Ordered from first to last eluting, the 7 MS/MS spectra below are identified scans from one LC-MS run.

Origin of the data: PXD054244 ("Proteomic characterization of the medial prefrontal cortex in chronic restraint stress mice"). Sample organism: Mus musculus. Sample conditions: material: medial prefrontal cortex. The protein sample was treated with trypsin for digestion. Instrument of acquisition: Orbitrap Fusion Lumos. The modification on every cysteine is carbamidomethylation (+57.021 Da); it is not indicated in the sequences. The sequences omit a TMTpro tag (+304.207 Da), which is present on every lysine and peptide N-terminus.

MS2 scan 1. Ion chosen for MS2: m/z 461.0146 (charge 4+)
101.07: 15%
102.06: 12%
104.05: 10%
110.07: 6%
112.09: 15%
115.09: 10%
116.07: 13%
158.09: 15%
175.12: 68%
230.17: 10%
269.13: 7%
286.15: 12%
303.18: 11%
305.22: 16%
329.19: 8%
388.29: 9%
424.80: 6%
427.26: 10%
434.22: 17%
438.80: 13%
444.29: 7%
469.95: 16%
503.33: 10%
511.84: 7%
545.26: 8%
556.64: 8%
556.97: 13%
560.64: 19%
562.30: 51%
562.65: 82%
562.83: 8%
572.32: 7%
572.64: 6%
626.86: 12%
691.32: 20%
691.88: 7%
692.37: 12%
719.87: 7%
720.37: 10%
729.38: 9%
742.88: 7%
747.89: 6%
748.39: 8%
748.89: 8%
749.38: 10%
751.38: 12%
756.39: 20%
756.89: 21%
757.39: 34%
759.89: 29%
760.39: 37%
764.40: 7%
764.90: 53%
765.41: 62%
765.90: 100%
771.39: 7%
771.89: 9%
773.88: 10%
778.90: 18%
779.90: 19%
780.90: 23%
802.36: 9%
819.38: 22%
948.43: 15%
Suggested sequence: RKEQEQMQR
Estimated confidence: firm, 99%
Next best: nothing close
Molecular formula: C64[13C]14H135N21[15N]4O23S | Explained intensity: 28% | From protein: Neurabin-1 (Ppp1r9a, H3BJD6) | Taxon: Mus musculus | Neutral mass: 1840.029 Da
Fragment annotation: 101.07 imm. Q, 102.06 imm. E, 104.05 imm. M, 112.09 imm. R-NH3, 158.09 y1-NH3, 175.12 y1, 286.15 y2-NH3, 303.18 y2, 305.22 cleaved tag, 427.26 b5+++, 434.22 y3, 438.80 b2-NH3++, 469.95 b6+++, 503.33 b3-NH3++, 511.84 b3++, 545.26 y4-NH3, 691.32 y5, 802.36 y6-NH3, 819.38 y6, 948.43 y7

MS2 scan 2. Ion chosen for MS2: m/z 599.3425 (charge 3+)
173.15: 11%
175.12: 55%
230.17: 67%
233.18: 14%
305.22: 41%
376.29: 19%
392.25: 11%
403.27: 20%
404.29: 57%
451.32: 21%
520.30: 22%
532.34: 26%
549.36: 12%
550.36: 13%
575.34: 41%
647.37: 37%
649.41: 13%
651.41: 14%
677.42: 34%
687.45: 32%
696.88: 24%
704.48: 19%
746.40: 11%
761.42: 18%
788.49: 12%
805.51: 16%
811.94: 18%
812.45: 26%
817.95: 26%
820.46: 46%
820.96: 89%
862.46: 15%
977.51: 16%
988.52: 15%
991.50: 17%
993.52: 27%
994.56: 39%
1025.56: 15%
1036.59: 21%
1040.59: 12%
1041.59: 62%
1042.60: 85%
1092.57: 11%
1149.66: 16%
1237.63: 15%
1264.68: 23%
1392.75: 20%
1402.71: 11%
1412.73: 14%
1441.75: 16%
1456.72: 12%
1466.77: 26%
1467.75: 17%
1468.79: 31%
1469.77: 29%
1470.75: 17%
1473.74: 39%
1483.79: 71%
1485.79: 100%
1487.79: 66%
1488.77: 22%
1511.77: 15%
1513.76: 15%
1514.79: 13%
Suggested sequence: VQDNTETPKR
Estimated confidence: good, 90%
Next best: nothing close
Molecular formula: C64[13C]14H132N18[15N]4O25 | Explained intensity: 29% | From protein: Rab proteins geranylgeranyltransferase component A 1 (Chm, Q9QXG2) | Taxon: Mus musculus | Neutral mass: 1795.006 Da
Fragment annotation: 175.12 y1, 305.22 cleaved tag, 376.29 a1, 403.27 y4++, 404.29 b1, 532.34 b2, 575.34 y7++, 647.37 b3, 687.45 y3-NH3, 696.88 y9++, 704.48 y3, 761.42 b4, 788.49 y4-NH3, 805.51 y4, 862.46 b5, 991.50 b6, 1092.57 b7, 1149.66 y7, 1264.68 y8, 1392.75 y9

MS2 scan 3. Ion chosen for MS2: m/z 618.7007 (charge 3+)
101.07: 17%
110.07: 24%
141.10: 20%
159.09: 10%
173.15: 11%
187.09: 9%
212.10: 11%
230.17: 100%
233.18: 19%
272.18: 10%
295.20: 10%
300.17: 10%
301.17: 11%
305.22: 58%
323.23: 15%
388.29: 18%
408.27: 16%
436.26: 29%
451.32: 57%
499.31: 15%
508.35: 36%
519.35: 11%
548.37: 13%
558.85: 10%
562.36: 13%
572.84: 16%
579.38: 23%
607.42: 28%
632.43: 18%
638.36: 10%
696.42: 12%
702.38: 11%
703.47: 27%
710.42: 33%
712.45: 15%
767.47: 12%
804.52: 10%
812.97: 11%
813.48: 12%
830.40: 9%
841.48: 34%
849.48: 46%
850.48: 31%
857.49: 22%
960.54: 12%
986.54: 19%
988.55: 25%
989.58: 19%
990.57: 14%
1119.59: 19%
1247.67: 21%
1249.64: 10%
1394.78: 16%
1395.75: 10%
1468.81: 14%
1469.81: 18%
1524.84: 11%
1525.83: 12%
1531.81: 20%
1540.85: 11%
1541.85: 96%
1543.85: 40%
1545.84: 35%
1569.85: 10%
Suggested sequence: MKEFMQK
Estimated confidence: firm, 99%
Next best: nothing close
Molecular formula: C65[13C]21H143N13[15N]6O20S2 | Explained intensity: 25% | From protein: Calretinin (Calb2, Q08331) | Taxon: Mus musculus | Neutral mass: 1853.080 Da
Fragment annotation: 101.07 imm. Q, 305.22 cleaved tag, 408.27 a1, 436.26 b1, 451.32 y1, 499.31 b3++, 562.36 y2-NH3, 572.84 b4++, 579.38 y2, 638.36 b5++, 702.38 b6++, 710.42 y3, 857.49 y4, 986.54 y5

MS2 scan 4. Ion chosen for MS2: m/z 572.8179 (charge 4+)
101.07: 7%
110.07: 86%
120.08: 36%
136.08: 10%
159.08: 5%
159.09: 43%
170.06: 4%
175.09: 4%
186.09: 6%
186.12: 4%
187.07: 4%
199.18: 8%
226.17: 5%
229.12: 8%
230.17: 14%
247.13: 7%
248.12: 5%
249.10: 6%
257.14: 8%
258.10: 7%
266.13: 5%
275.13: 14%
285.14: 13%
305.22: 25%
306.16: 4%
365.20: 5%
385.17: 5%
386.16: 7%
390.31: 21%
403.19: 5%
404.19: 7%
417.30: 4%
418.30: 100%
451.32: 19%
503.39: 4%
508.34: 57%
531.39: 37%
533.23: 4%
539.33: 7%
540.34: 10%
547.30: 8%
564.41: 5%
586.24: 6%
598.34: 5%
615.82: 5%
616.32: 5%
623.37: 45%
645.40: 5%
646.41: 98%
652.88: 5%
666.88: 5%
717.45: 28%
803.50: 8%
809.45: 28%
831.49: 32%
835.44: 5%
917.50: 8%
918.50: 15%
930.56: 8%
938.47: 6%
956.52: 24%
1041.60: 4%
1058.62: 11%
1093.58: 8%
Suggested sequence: LIDANVQHHFWDGK
Estimated confidence: firm, 99%
Next best: nothing close
Molecular formula: C93[13C]14H160N24[15N]4O27 | Explained intensity: 84% | From protein: Scrapie-responsive protein 1 (Scrg1, O88745) | Taxon: Mus musculus | Neutral mass: 2287.242 Da
Fragment annotation: 101.07 imm. Q, 110.07 imm. H, 120.08 imm. F, 159.08 internal-DA-CO, 159.09 imm. W, 186.09 internal-AN, 187.07 internal-DA, 226.17 y1++, 229.12 internal-ID, 247.13 internal-HH-CO, 257.14 internal-HF-CO, 266.13 internal-QH, 275.13 internal-HH, 285.14 internal-HF, 305.22 cleaved tag, 365.20 y6+++, 390.31 a1, 403.19 internal-QHH, 418.30 b1, 451.32 y1, 503.39 a2, 508.34 y2, 531.39 b2, 547.30 y6++, 586.24 internal-HFWD, 598.34 b8++, 615.82 y7++, 623.37 y3, 646.41 b3, 666.88 b9++, 717.45 b4, 803.50 a5, 809.45 y4, 831.49 b5, 930.56 b6, 956.52 y5, 1041.60 b7-NH3, 1058.62 b7, 1093.58 y6

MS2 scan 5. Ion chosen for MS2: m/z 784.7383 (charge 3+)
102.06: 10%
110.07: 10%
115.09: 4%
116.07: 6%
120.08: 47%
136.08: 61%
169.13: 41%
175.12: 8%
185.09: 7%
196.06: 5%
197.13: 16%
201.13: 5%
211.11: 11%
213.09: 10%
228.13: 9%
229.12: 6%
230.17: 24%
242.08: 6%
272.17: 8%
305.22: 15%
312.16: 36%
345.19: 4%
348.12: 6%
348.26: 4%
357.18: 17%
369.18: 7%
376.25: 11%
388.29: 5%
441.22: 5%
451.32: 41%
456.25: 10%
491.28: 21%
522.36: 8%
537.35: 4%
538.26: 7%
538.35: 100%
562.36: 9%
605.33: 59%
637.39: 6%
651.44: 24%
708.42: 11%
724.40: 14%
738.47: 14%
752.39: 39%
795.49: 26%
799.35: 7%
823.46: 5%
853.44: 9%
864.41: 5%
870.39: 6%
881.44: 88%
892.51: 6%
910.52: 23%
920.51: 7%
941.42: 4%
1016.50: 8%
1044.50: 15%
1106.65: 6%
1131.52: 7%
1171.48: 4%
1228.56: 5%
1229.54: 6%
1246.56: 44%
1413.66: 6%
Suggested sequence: ADNFEYSDPVDGSISK
Estimated confidence: firm, 99%
Next best: nothing close
Molecular formula: C91[13C]14H160N20[15N]4O36 | Explained intensity: 78% | From protein: Phosphoglucomutase-1 (Pgm1, Q9D0F9) | Taxon: Mus musculus | Neutral mass: 2351.193 Da
Fragment annotation: 102.06 imm. E, 120.08 imm. F, 136.08 imm. Y, 169.13 internal-PV-CO, 185.09 internal-DP-CO, 197.13 internal-PV, 201.13 internal-SI, 213.09 internal-DP, 305.22 cleaved tag, 312.16 internal-DPV, 348.26 a1, 369.18 internal-PVDG, 376.25 b1, 451.32 y1, 491.28 b2, 538.35 y2, 605.33 b3, 651.44 y3, 724.40 a4, 738.47 y4, 752.39 b4, 795.49 y5, 853.44 a5, 864.41 b5-NH3, 881.44 b5, 892.51 y6-H2O, 910.52 y6, 1044.50 b6, 1106.65 y8, 1131.52 b7, 1228.56 b8-H2O, 1229.54 b8-NH3, 1246.56 b8

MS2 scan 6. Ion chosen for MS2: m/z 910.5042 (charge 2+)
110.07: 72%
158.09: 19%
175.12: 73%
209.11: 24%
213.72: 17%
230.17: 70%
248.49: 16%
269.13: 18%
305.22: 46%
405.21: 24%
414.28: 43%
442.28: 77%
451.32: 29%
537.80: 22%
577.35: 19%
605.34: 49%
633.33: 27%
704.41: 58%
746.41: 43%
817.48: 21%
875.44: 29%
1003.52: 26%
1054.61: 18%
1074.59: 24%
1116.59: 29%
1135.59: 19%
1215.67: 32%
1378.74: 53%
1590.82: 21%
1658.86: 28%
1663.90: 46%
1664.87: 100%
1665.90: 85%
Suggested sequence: HYVLQELVETER
Estimated confidence: firm, 99%
Next best: nothing close
Molecular formula: C75[13C]7H131N19[15N]2O25 | Explained intensity: 62% | From protein: Triple functional domain protein (Trio, Q0KL02) | Taxon: Mus musculus | Neutral mass: 1818.994 Da
Fragment annotation: 110.07 imm. H, 158.09 y1-NH3, 175.12 y1, 305.22 cleaved tag, 405.21 y3, 414.28 a1, 442.28 b1, 537.80 b6++, 577.35 a2, 605.34 b2, 633.33 y5, 704.41 b3, 746.41 y6, 817.48 b4, 875.44 y7, 1003.52 y8, 1074.59 b6, 1116.59 y9, 1215.67 y10, 1378.74 y11

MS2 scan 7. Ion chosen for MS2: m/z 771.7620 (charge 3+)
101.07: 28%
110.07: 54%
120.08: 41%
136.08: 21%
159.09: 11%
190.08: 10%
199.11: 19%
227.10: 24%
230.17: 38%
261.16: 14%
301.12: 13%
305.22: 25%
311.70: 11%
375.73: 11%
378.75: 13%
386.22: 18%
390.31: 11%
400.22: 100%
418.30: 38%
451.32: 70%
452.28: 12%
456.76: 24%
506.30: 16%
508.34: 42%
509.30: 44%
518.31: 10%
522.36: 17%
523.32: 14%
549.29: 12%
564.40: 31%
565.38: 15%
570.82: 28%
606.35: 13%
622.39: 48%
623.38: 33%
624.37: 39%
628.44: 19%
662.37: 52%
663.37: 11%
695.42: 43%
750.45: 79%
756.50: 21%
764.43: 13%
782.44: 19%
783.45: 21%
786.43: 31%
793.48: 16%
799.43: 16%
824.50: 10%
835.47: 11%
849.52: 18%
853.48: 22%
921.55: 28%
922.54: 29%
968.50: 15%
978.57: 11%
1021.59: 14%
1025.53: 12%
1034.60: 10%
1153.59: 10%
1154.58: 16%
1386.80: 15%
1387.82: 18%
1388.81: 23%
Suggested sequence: GFLQVQGVDGSPEMLK
Estimated confidence: good, 90%
Next best: nothing close
Molecular formula: C91[13C]14H171N21[15N]4O30S | Explained intensity: 28% | From protein: Methyltransferase like 27 (Mettl27, Q8BGM4) | Taxon: Mus musculus | Neutral mass: 2312.264 Da
Fragment annotation: 101.07 imm. Q, 120.08 imm. F, 305.22 cleaved tag, 451.32 y1, 509.30 b2, 564.40 y2, 622.39 b3, 750.45 b4, 824.50 y4, 849.52 b5, 921.55 y5, 1034.60 b7
Likely interfering peptide: FATASADGQIFIYDGK, charge 3, m/z 771.42; its peaks: 508.34 y2, 523.32 b2, 624.37 b3, 782.44 b5, 786.43 y4, 853.48 b6, 968.50 b7, 1025.53 b8, 1153.59 b9